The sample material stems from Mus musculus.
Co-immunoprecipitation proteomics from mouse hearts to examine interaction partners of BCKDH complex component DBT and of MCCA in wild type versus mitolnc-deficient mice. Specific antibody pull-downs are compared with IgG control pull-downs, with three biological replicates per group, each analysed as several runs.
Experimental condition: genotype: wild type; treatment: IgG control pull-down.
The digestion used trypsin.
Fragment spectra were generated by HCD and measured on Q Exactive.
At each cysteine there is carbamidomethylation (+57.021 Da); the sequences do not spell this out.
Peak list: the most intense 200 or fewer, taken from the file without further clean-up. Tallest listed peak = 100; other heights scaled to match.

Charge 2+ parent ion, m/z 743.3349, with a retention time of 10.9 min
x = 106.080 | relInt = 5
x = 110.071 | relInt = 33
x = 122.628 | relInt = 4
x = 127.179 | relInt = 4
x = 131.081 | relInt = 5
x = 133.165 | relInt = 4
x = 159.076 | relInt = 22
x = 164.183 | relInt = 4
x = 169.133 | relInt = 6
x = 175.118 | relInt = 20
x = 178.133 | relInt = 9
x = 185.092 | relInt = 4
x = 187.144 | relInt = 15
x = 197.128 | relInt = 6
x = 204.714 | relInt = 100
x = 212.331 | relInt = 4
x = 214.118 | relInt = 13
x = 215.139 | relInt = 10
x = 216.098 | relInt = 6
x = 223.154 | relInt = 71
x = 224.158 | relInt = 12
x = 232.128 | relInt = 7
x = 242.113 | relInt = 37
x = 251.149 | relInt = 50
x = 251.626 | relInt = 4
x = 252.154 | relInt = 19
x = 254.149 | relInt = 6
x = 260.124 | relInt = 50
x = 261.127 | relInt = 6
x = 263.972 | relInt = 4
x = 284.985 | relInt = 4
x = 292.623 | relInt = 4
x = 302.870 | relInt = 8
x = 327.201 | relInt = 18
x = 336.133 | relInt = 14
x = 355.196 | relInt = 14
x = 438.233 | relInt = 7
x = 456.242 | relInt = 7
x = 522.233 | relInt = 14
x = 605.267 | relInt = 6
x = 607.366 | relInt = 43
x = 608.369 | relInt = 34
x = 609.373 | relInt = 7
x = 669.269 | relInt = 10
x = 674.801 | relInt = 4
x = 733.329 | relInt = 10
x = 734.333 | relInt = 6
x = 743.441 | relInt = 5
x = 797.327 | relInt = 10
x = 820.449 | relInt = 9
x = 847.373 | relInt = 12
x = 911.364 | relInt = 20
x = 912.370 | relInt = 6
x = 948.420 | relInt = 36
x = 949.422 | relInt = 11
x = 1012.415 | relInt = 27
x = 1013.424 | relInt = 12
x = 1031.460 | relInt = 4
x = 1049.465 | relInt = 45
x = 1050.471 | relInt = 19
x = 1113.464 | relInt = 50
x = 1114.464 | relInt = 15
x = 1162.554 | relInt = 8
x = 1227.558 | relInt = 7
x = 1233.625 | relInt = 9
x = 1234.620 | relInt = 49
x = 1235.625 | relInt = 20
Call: TGTLTTNQ[Deamidated]M[Oxidation]SVCR
ID confidence: 65%
Measured neutral mass: 1484.655 Da
Fragment assignments: b3+ at 260.124; y9+ at 1113.464; y9-CH4SO+ at 1049.465; b3-H2O+ at 242.113; y8-CH4SO+ at 948.420; y8+ at 1012.415; b2+ at 159.076; y1+ at 175.118; y7+ at 911.364; y9-CH4SO+ isotope at 1050.471; y9+ isotope at 1114.464; b4-H2O+ at 355.196; y8+ isotope at 1013.424; y7-CH4SO+ at 847.373; y8-CH4SO+ isotope at 949.422; y6+ at 797.327; y6-CH4SO+ at 733.329; y10-CH4SO+ at 1162.554; b5-H2O+ at 456.242; a3+ at 232.128; y10-NH3++ at 605.267; y7+ isotope at 912.370; y6-CH4SO+ isotope at 734.333; b3+ isotope at 261.127; a2+ at 131.081